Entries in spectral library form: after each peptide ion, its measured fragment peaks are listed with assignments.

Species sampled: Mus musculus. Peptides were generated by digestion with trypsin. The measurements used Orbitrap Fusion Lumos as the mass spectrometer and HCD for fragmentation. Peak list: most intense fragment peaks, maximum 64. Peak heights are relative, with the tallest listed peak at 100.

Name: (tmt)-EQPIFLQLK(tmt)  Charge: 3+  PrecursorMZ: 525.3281
120.081 -> I=14 <imm(F)>
136.076 -> I=4
156.077 -> I=5
178.309 -> I=12
183.149 -> I=13
188.070 -> I=5
197.128 -> I=7
199.071 -> I=9
217.081 -> I=4
217.133 -> I=4
230.170 -> I=32 <tag ion>
233.165 -> I=9
242.149 -> I=5 <internal LQ>
248.181 -> I=8
292.665 -> I=7
294.671 -> I=4
300.207 -> I=6
303.676 -> I=4
329.238 -> I=4
331.218 -> I=5 <a1>
335.210 -> I=16
359.212 -> I=15 <b1>
376.238 -> I=4
376.275 -> I=61 <y1>
377.238 -> I=10
434.259 -> I=5
459.276 -> I=9 <a2>
478.286 -> I=9
486.270 -> I=4 <internal QPIF>
487.271 -> I=100 <b2>
489.359 -> I=52 <y2>
495.313 -> I=4
530.277 -> I=6
564.306 -> I=4
578.351 -> I=5
584.323 -> I=16 <b3>
588.333 -> I=5
599.408 -> I=4 <y3-H2O>
600.390 -> I=19 <y3-NH3>
601.314 -> I=9
606.344 -> I=32
617.418 -> I=31 <y3>
619.361 -> I=5
649.386 -> I=4
669.412 -> I=20 <a4>
677.382 -> I=17
693.343 -> I=4
697.408 -> I=54 <b4>
730.500 -> I=15 <y4>
732.357 -> I=7
734.402 -> I=27
793.441 -> I=6
803.424 -> I=23
805.462 -> I=5
806.387 -> I=4
807.392 -> I=5
816.485 -> I=9 <a5>
821.434 -> I=22
844.476 -> I=31 <b5>
877.569 -> I=7 <y5>
922.483 -> I=15
932.464 -> I=5
950.477 -> I=20
957.561 -> I=6 <b6>
Confidence: 0.99

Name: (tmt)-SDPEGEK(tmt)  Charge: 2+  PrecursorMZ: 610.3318
173.149 -> I=3
175.119 -> I=3
175.156 -> I=3
178.307 -> I=4
185.092 -> I=2 <internal DP-CO>
186.153 -> I=2
188.159 -> I=2
213.087 -> I=1 <internal DP>
227.102 -> I=2 <internal PE>
230.161 -> I=1
230.170 -> I=48 <tag ion>
248.180 -> I=2
272.687 -> I=1
284.124 -> I=1 <internal PEG>
289.161 -> I=3
289.207 -> I=5 <a1>
315.259 -> I=2
317.202 -> I=12 <b1>
335.213 -> I=3
343.253 -> I=2
360.244 -> I=11
376.275 -> I=23 <y1>
413.167 -> I=2 <internal PEGE>
414.219 -> I=5 <b2-H2O>
432.229 -> I=100 <b2>
432.252 -> I=1
473.329 -> I=5
505.318 -> I=7 <y2>
529.281 -> I=2 <b3>
546.314 -> I=2
559.273 -> I=2
562.339 -> I=22 <y3>
601.326 -> I=4 <parent-H2O(2+)>
630.329 -> I=3 <a4>
631.311 -> I=4
633.317 -> I=4
634.358 -> I=2
658.324 -> I=8 <b4>
663.351 -> I=2
673.371 -> I=3 <y4-H2O>
691.379 -> I=5 <y4>
701.367 -> I=2
715.345 -> I=3 <b5>
719.344 -> I=2
742.430 -> I=1
748.404 -> I=2
752.412 -> I=1
770.424 -> I=4 <y5-H2O>
788.434 -> I=99 <y5>
816.393 -> I=4 <a6>
844.389 -> I=7 <b6>
862.397 -> I=7
885.448 -> I=1 <y6-H2O>
903.459 -> I=5 <y6>
909.425 -> I=1
931.456 -> I=2
990.494 -> I=7
1044.518 -> I=2
1045.512 -> I=3
1046.528 -> I=2
1047.519 -> I=3
1061.529 -> I=4
1062.531 -> I=27
1064.539 -> I=20
Confidence: 0.99

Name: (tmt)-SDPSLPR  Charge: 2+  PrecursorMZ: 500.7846
140.082 -> I=3
156.077 -> I=2
158.092 -> I=3 <y1-NH3>
167.082 -> I=2 <internal PS-H2O>
175.119 -> I=8 <y1>
185.092 -> I=2 <internal PS>
188.160 -> I=1
212.139 -> I=4
230.150 -> I=2
230.170 -> I=11 <tag ion>
248.181 -> I=5
255.145 -> I=26 <y2-NH3>
258.145 -> I=1
272.171 -> I=10 <y2>
280.165 -> I=2 <internal PSL-H2O>
285.658 -> I=1
289.207 -> I=2 <a1>
298.176 -> I=2 <internal PSL>
317.202 -> I=7 <b1>
334.228 -> I=1
347.180 -> I=1
360.244 -> I=10
368.229 -> I=2 <y3-NH3>
376.275 -> I=2
385.256 -> I=2 <y3>
402.218 -> I=1
414.218 -> I=3 <b2-H2O>
432.229 -> I=67 <b2>
450.266 -> I=1
472.288 -> I=1 <y4>
491.779 -> I=1 <parent-H2O(2+)>
529.281 -> I=2 <b3>
539.329 -> I=2
551.330 -> I=4 <y5-H2O>
552.312 -> I=3 <y5-NH3>
569.340 -> I=100 <y5>
586.303 -> I=1
588.318 -> I=5 <a4>
598.303 -> I=6 <b4-H2O>
616.313 -> I=21 <b4>
619.340 -> I=1
646.310 -> I=2
683.391 -> I=2
701.402 -> I=12 <a5>
711.389 -> I=1 <b5-H2O>
729.397 -> I=9 <b5>
771.396 -> I=1
842.436 -> I=4
843.434 -> I=7
845.444 -> I=6
Confidence: 0.99

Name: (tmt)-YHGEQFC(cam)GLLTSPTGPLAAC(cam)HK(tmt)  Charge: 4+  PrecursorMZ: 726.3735
178.309 -> I=13
218.059 -> I=13 <internal C(cam)G>
230.170 -> I=55 <tag ion>
238.118 -> I=8 <internal PTG-H2O>
256.129 -> I=9 <internal PTG>
265.649 -> I=11 <b2(2+)>
294.161 -> I=12 <b3(2+)>
331.143 -> I=17 <internal C(cam)GL>
337.186 -> I=10 <y3(2+)>
344.684 -> I=18
358.681 -> I=34 <b4(2+)>
367.195 -> I=25
372.704 -> I=9 <y4(2+)>
376.275 -> I=56 <y1>
393.233 -> I=24 <b1>
408.713 -> I=29
413.706 -> I=10 <b5-H2O(2+)>
422.711 -> I=100 <b5(2+)>
438.270 -> I=8
482.247 -> I=31
487.239 -> I=14 <b6-H2O(2+)>
496.245 -> I=27 <b6(2+)>
502.298 -> I=11 <a2>
504.758 -> I=10
513.291 -> I=16 <y7(2+)>
513.334 -> I=49 <y2>
530.292 -> I=31 <b2>
530.756 -> I=19
541.802 -> I=29 <y8(2+)>
545.375 -> I=9
556.366 -> I=16
559.267 -> I=31
562.263 -> I=15
576.260 -> I=11 <b7(2+)>
587.313 -> I=16 <b3>
592.325 -> I=15 <y9(2+)>
604.770 -> I=41 <b8(2+)>
627.438 -> I=12
640.852 -> I=39 <y10(2+)>
647.315 -> I=10
655.433 -> I=36
661.315 -> I=11 <b9(2+)>
662.371 -> I=10
673.364 -> I=54 <y3>
684.368 -> I=10 <y11(2+)>
688.362 -> I=14 <a4>
702.385 -> I=8
705.378 -> I=11
716.356 -> I=66 <b4>
733.382 -> I=9
744.402 -> I=72 <y4>
815.439 -> I=42 <y5>
816.429 -> I=14
817.413 -> I=12
844.414 -> I=39 <b5>
918.461 -> I=9
928.523 -> I=9 <y6>
963.490 -> I=11 <a6>
991.483 -> I=20 <b6>
1025.576 -> I=22 <y7>
1082.597 -> I=21 <y8>
1183.647 -> I=12 <y9>
1208.535 -> I=14 <b8>
1280.700 -> I=17 <y10>
Confidence: 0.99

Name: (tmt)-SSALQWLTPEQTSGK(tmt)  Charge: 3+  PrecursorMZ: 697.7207
159.092 -> I=37 <imm(W)>
187.087 -> I=3
199.108 -> I=12 <internal TP>
204.134 -> I=3
209.092 -> I=2 <internal PE-H2O>
212.103 -> I=2
215.139 -> I=5 <internal LT>
227.102 -> I=15 <internal PE>
230.170 -> I=20 <tag ion>
240.098 -> I=3 <internal EQ-H2O>
244.129 -> I=3
248.181 -> I=2
258.109 -> I=2 <internal EQ>
272.176 -> I=3
305.182 -> I=3
317.202 -> I=4 <b1>
355.161 -> I=13 <internal PEQ>
366.216 -> I=3 <y5-H2O(2+)>
376.276 -> I=14 <y1>
384.192 -> I=2
401.218 -> I=2 <internal WLT>
404.234 -> I=7 <b2>
433.297 -> I=24 <y2>
447.276 -> I=6 <a3>
456.209 -> I=2 <internal TPEQ>
468.244 -> I=2
475.271 -> I=35 <b3>
481.255 -> I=4
488.269 -> I=2 <y7(2+)>
488.770 -> I=3 <y7(2+) 13C>
491.303 -> I=3
509.250 -> I=3
520.329 -> I=34 <y3>
560.360 -> I=6 <a4>
588.355 -> I=43 <b4>
603.366 -> I=2 <y4-H2O>
605.382 -> I=9
621.376 -> I=31 <y4>
688.419 -> I=13 <a5>
715.414 -> I=2
716.413 -> I=100 <b5>
731.426 -> I=3 <y5-H2O>
732.406 -> I=8 <y5-NH3>
749.435 -> I=14 <y5>
773.434 -> I=3
829.495 -> I=3
858.509 -> I=3
860.465 -> I=4 <y6-H2O>
863.404 -> I=2
864.408 -> I=4
874.497 -> I=9 <a6>
878.477 -> I=8 <y6>
886.518 -> I=8
902.493 -> I=29 <b6>
957.519 -> I=3 <y7-H2O>
961.447 -> I=2
975.530 -> I=36 <y7>
977.486 -> I=2
987.582 -> I=2 <a7>
1015.578 -> I=10 <b7>
1032.552 -> I=2
1072.597 -> I=2
1076.577 -> I=6 <y8>
1116.623 -> I=4 <b8>
Confidence: 0.99